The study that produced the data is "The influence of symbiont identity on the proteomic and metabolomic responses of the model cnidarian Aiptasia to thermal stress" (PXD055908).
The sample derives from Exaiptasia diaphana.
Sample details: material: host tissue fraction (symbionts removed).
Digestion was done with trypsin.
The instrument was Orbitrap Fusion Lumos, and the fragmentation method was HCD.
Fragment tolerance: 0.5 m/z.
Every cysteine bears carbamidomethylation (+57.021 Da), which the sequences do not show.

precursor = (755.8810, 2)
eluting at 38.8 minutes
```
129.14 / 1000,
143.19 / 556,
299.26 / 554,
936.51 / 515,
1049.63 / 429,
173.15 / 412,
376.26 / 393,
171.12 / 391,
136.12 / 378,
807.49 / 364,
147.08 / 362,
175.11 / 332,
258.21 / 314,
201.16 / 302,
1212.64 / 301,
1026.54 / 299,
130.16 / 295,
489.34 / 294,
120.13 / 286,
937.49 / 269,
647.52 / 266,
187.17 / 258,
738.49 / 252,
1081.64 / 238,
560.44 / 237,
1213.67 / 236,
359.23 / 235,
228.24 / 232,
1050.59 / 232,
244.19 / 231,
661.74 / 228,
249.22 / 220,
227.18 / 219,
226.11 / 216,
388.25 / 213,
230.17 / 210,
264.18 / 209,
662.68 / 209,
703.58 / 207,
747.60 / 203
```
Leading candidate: AVQYLECSALTQK (99%)
Modified residues: only the fixed ones
Precursor mass error: -1.5 ppm
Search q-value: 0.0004
Organism: Exaiptasia diaphana
What each peak is: {"129.14": "y1-H2O", "136.12": "imm Y", "143.19": "a2", "147.08": "y1", "171.12": "b2", "258.21": "y2-NH3", "299.26": "b3", "359.23": "y3-NH3", "376.26": "y3", "489.34": "y4", "560.44": "y5", "647.52": "y6", "807.49": "y7", "936.51": "y8", "937.49": "y8 13C", "1049.63": "y9", "1050.59": "y9 13C", "1212.64": "y10", "1213.67": "y10 13C"}